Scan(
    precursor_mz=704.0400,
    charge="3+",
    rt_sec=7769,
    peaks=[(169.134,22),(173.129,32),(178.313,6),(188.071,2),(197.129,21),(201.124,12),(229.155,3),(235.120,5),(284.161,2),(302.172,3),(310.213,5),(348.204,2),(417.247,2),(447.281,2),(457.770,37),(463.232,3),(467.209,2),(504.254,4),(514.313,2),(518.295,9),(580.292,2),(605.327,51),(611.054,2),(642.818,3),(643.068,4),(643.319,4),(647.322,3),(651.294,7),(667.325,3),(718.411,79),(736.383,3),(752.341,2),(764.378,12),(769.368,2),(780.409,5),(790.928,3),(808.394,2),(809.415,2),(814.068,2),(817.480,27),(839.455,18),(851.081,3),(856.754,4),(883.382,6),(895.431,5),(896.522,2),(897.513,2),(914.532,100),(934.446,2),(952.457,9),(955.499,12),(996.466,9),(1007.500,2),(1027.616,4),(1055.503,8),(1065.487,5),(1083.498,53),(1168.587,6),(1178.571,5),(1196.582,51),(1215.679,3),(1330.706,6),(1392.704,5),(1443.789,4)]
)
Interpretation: TVTMPHIDGMLPVISTREL [confident]
Cleavages seen: 15 of 18
Protein's organism: Homo sapiens
Measured neutral mass: 2109.098 Da
Order not fixed by the main ion series: T1-V2, R17-L19
Peak identities: y3+ at 417.247, y4+ at 518.295, y5+ at 605.327, y6+ at 718.411, y7+ at 817.480, y8+ at 914.532, y8++ at 457.770, y9+ at 1027.616, y9++ at 514.313, y11+ at 1215.679, y12+ at 1330.706, y13+ at 1443.789, y14++ at 790.928, y15++ at 839.455, y17++ at 955.499, b2+ at 201.124, b3+ at 302.172, b6+ at 667.325, b7+ at 780.409, b8+ at 895.431, b9+ at 952.457, b10+ at 1083.498, b11+ at 1196.582, b12++ at 647.322, b13+ at 1392.704, y8-H2O+ at 896.522, y8-NH3+ at 897.513, b3-H2O+ at 284.161, b9-H2O+ at 934.446, b10-H2O+ at 1065.487, b11-H2O+ at 1178.571, a2+ at 173.129, a10+ at 1055.503, a11+ at 1168.587, internal PV-CO at 169.134, internal PV at 197.129, internal PH at 235.120, internal LPV at 310.213, internal PHI at 348.204, internal PHID at 463.232, internal TMPH at 467.209, internal PHIDGM at 651.294

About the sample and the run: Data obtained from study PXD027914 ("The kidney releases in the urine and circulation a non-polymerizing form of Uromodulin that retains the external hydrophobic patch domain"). The sample derives from Homo sapiens. Peptides were produced with chymotrypsin as the protease. Fragmentation | HCD.